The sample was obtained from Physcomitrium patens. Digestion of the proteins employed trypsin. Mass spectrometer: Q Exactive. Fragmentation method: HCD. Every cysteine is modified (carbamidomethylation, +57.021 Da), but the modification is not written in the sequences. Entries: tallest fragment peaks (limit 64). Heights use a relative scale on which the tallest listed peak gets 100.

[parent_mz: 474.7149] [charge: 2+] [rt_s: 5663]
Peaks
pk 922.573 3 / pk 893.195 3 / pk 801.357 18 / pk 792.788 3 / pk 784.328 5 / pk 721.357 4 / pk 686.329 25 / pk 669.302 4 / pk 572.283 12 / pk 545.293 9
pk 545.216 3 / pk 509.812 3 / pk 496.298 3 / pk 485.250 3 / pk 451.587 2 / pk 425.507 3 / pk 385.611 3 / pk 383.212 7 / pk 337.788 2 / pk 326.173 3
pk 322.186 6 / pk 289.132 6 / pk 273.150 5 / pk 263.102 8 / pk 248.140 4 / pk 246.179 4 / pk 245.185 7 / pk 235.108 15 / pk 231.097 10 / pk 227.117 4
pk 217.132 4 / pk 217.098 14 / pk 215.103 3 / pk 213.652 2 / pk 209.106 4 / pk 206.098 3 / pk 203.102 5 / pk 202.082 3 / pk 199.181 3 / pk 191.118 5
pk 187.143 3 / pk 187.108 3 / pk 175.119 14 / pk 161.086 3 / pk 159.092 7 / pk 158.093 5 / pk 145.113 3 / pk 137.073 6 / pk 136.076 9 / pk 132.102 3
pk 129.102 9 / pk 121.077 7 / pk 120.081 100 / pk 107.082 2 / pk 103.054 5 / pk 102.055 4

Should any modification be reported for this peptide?
The answer is no.

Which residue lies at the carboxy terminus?
It is arginine (R).

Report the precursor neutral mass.
947.415 Da, from (m/z − 1.00728) × 2.

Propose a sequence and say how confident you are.
FDNSYFR (confidence 99%)

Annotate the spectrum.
{"120.081": "imm(F)", "136.076": "imm(Y)", "158.093": "y1-NH3+", "175.119": "y1+", "202.082": "internal NS", "235.108": "a2+", "263.102": "b2+", "322.186": "y2+", "485.250": "y3+", "572.283": "y4+", "669.302": "y5-NH3+", "686.329": "y5+", "784.328": "y6-NH3+", "801.357": "y6+"}